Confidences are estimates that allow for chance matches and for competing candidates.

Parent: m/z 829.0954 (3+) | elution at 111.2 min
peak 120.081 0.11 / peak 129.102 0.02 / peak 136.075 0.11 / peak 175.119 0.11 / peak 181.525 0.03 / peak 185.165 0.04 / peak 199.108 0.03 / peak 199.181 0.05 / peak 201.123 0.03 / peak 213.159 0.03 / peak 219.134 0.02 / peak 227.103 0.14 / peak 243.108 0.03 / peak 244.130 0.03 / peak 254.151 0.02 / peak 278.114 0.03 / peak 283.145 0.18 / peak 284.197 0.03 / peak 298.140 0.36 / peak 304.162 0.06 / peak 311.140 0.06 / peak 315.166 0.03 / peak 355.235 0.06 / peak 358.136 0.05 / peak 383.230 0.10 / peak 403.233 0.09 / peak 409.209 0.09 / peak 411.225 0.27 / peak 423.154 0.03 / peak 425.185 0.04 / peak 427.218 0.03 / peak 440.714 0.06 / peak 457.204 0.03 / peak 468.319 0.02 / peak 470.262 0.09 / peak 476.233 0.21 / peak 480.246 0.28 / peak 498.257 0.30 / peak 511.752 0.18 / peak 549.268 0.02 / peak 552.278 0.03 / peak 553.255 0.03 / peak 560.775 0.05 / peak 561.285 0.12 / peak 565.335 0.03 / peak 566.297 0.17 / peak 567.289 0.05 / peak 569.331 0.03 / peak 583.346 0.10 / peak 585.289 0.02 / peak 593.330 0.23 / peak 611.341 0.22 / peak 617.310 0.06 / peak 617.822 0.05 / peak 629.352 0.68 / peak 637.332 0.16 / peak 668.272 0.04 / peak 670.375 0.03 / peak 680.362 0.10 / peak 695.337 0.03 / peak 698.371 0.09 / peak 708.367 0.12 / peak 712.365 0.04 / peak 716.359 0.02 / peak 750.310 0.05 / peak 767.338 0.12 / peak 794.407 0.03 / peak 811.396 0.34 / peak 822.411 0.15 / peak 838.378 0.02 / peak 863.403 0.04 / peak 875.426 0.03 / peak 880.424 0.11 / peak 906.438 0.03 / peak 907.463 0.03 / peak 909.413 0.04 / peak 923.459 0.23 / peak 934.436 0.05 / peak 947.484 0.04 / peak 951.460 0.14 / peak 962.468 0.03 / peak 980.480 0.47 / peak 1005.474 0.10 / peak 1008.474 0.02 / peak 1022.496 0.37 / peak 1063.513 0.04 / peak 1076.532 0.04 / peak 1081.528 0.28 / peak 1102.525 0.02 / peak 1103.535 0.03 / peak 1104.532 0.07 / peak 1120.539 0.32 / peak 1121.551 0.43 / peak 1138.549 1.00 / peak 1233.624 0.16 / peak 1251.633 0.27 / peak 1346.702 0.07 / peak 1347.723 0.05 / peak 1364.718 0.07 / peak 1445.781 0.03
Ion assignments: y1 +R (175.119), y2 +E (304.162), y3 +V (403.233), y4 +Y (566.297), y5 +A (637.332), y6 +A (708.367), y7 +N (822.411), y8 +T (923.459), y9 +G (980.480), y10 +T (1081.528), y11 +G (1138.549), y12 +L (1251.633), y13 +I (1364.718), b2 +FY (311.140), b3 +N (425.185), b5 +QD (668.272), b6 +V (767.338), b7 +I (880.424), b8 +A (951.460), b9 +A (1022.496), b10 +V (1121.551), b12 +IL (1347.723), y4-NH3 (549.268), y8-NH3 (906.438), y9-H2O (962.468), y10-H2O (1063.513), y11-H2O (1120.539), y11-H2O++ (560.775), y12-H2O (1233.624), y12-H2O++ (617.310), y13-H2O (1346.702), y14-H2O (1445.781), b6-NH3 (750.310), b7-NH3 (863.403), b8-NH3 (934.436), b9-NH3 (1005.474), b10-NH3 (1104.532), a2 (283.145), internal VI-CO (185.165), internal VI (213.159), internal NQ (243.108), internal YN (278.114), internal VIA (284.197), internal VIAA (355.235), internal NQD (358.136), internal NQDV (457.204), imm. F (120.081), imm. Y (136.075)
Suggested sequence: FYNQDVIAAVILGTGTNAAYVER
How sure: secure
Alternatives: none found
Elemental formula: C112H173N29O35 | Monoisotopic mass: 2484.2649 Da | Backbone bonds with an ion: 20 of 22 | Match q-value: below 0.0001 | Protein match: Phosphotransferase (KIW84_070475, A0A9D4VGX1) | Protein's organism: Pisum sativum

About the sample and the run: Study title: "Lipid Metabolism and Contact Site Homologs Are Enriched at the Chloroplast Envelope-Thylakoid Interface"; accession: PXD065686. Derived from Lathyrus oleraceus. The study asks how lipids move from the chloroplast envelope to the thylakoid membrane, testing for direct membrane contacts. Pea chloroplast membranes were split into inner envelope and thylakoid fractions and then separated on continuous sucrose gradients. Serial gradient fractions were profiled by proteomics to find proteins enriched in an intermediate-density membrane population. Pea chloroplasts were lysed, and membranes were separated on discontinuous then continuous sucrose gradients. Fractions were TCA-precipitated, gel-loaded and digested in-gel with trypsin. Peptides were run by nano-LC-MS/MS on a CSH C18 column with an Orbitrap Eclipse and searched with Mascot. Sample details: material: chloroplast membrane fraction; extract: sucrose gradient membrane fraction, in-gel tryptic digest. Protease for the digest: trypsin. The spectra were recorded on Orbitrap Eclipse.